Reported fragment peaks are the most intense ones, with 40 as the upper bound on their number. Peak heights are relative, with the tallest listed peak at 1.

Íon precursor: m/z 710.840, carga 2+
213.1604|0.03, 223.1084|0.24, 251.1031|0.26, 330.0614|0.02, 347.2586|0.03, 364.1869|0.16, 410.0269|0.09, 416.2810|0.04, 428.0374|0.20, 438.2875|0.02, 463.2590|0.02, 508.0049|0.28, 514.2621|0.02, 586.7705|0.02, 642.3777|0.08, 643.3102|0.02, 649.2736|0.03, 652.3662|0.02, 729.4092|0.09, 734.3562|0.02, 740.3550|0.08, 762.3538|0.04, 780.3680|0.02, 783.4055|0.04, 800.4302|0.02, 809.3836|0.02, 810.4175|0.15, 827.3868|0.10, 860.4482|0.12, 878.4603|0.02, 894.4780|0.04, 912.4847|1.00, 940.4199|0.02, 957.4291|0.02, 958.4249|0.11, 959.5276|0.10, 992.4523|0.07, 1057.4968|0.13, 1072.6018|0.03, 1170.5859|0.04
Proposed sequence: SYIVMSPES(+79.97)PVK(+4.03) [0.99]
Mods: phosphorylation on S9 and a SILAC label on K12
Share of listed intensity explained: 45%
Source protein: Zinc finger and BTB domain-containing protein 44 (ZBTB44, Q8NCP5)
Location: 186-197
Taxon: Homo sapiens
Measured neutral mass: 1419.665 Da
Labelled peaks: int. IV = 213.1604; a2 = 223.1084; b2 = 251.1031; y3 = 347.2586; b3 = 364.1869; y4-H3PO4 = 416.2810; b4 = 463.2590; y4 = 514.2621; y6-H3PO4 = 642.3777; y5 = 643.3102; y7-H3PO4 = 729.4092; y6 = 740.3550; y7-H2O = 809.3836; y7 = 827.3868; y8-H3PO4 = 860.4482; y8-H2O = 940.4199; y8 = 958.4249; y9-H3PO4 = 959.5276; y9 = 1057.4968; y10-H3PO4 = 1072.6018; y10 = 1170.5859

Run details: Sample from Homo sapiens. enzyme=trypsin. Acquisition instrument: Q Exactive HF-X. Processing: isotope clusters collapsed and converted to charge 1; other peaks left as measured.